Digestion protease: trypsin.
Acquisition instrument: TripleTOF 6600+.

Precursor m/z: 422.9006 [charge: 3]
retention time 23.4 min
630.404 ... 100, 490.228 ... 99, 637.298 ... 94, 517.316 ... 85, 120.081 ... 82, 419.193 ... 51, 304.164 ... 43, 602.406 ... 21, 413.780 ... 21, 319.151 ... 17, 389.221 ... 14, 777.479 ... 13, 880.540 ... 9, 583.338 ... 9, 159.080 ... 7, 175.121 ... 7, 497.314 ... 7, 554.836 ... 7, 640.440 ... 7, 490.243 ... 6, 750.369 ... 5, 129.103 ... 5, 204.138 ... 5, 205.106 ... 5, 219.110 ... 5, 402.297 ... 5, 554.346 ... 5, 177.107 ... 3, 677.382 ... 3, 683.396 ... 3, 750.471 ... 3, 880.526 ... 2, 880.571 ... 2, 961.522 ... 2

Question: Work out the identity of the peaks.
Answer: y1 +R (175.121), y2 +E (304.164), y3 +D (419.193), y4 +A (490.228), y5 +F (637.298), y5++ (319.151), b5 (517.316), b6 +L (630.404), b7 +F (777.479), a6 (602.406), internal-LAGF (389.221), imm. F (120.081)

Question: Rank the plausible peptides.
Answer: KLAGFLFADER
Match confidence: 99%
Other candidates: none

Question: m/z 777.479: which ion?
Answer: At m/z 777.479: b7, corresponding to the first 7 residues (KLAGFLF), charge 1+.

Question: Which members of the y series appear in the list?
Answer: y1, y2, y3, y4 and y5.